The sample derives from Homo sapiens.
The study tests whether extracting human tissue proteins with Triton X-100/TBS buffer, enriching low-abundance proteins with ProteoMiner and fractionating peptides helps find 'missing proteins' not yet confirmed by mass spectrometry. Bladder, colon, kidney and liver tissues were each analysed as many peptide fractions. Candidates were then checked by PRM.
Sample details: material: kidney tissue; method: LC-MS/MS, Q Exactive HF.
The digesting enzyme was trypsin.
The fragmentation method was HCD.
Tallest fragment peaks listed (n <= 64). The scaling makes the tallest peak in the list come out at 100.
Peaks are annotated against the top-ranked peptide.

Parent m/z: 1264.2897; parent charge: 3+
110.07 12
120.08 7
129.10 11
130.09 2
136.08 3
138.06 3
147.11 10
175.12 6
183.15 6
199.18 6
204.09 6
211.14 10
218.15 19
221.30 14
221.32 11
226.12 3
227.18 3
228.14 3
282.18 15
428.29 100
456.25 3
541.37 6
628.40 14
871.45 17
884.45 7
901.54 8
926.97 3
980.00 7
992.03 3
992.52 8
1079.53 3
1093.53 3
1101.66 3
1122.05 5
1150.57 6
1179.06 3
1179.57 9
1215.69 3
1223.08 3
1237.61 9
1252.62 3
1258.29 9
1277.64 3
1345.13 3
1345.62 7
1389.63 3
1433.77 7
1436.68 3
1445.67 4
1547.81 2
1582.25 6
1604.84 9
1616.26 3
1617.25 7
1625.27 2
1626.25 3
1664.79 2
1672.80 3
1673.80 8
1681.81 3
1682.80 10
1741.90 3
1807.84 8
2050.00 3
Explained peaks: 110.07 (Imm-H), 120.08 (Imm-F), 129.10 (y1-H2O), 130.09 (y1-NH3), 147.11 (y1), 183.15 (int(LP-CO)), 199.18 (a2), 211.14 (int(LP)), 218.15 (y2), 227.18 (b2), 282.18 (int(PLA)), 428.29 (y4), 456.25 (b4), 541.37 (y5), 628.40 (y6), 871.45 (y17^2+), 901.54 (y9), 926.97 (y18-NH3^2+), 992.03 (y19^2+), 992.52 (y19^2+ isotope), 1093.53 (b18^2+), 1101.66 (y11), 1122.05 (b19^2+), 1179.06 (b20^2+), 1179.57 (b20^2+ isotope), 1215.69 (y12), 1237.61 (b10), 1258.29 (precursor-NH3^3+), 1345.13 (b23^2+), 1345.62 (b23^2+ isotope), 1433.77 (y14), 1436.68 (b25-NH3^2+), 1547.81 (y15), 1604.84 (y16), 1616.26 (b29-H2O^2+), 1625.27 (b29^2+), 1672.80 (b30-H2O^2+), 1681.81 (b30^2+), 1741.90 (y17), 1807.84 (b15)
Candidate: LLDNMAEFFRPTEQDLQHGNSMNSLSSVSLPLAK as its M+1 isotope
Conf.: 0.90
Calculated monoisotopic mass: 3788.8502 Da; Backbone bonds with an ion: 16 of 33; From protein: Peroxisomal biogenesis factor 3 (PEX3, P56589); Position in protein: 291-324; Species: Homo sapiens